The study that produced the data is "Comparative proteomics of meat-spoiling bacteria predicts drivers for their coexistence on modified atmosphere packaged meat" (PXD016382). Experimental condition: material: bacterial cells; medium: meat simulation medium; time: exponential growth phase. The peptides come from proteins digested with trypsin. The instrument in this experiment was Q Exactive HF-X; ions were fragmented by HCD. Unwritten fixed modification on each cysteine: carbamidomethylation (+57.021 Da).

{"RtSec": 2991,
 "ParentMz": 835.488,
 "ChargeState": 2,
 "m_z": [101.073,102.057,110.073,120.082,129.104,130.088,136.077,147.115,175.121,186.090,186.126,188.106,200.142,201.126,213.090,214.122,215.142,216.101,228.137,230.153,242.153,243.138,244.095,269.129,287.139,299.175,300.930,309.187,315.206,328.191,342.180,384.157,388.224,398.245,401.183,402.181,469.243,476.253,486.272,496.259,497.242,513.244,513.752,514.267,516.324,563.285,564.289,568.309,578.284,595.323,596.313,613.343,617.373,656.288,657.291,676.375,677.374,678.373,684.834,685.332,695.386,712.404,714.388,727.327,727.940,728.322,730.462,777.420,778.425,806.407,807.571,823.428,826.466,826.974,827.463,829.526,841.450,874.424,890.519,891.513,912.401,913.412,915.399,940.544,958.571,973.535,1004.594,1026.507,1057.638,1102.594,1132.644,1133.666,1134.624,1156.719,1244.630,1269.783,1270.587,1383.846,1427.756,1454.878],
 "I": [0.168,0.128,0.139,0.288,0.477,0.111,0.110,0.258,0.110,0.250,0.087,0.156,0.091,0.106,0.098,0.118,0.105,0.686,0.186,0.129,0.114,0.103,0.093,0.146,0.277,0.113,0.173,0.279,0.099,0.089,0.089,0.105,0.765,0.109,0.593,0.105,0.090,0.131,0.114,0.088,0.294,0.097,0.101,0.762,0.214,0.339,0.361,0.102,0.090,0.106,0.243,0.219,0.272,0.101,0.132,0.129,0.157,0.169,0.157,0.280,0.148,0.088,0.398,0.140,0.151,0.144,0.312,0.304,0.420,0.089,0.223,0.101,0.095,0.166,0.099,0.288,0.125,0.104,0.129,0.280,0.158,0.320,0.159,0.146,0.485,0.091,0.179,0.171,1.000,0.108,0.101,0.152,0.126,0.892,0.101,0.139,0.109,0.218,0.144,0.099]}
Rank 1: NTANIVVEVITKPGSK
Match confidence: almost certain, 99%
Modifications: none | Chemical formula: C73H128N20O24 | Theoretical neutral mass: 1668.9410 Da | Intensity explained: 55% | Backbone bonds with an ion: 12 of 15 | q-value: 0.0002 | Source protein: Fe-S cluster assembly protein SufD (sufD, A0AAW9JWN3) | Precursor neutral mass: 1668.961 Da | Residues whose order the peaks leave open: N1-T2, P13-S15
Fragment annotation: 102.057 (imm E); 129.104 (y1-18); 130.088 (y1-17); 147.115 (y1); 186.090 (internal-AN); 188.106 (a2); 200.142 (internal-NI-28); 215.142 (internal-IT); 216.101 (b2); 228.137 (internal-NI); 230.153 (internal-TK); 269.129 (b3-18); 287.139 (b3); 299.175 (internal-ANI); 328.191 (internal-VVE); 384.157 (b4-17); 388.224 (y4); 398.245 (internal-ANIV); 401.183 (b4); 486.272 (a5); 496.259 (b5-18); 497.242 (b5-17); 514.267 (b5); 516.324 (y5); 595.323 (b6-18); 596.313 (b6-17); 613.343 (b6); 617.373 (y6); 695.386 (b7-17); 712.404 (b7); 727.940 (y14^2); 730.462 (y7); 826.974 (precursor-17^2); 829.526 (y8); 841.450 (b8); 958.571 (y9); 1057.638 (y10); 1156.719 (y11); 1269.783 (y12); 1383.846 (y13); 1454.878 (y14)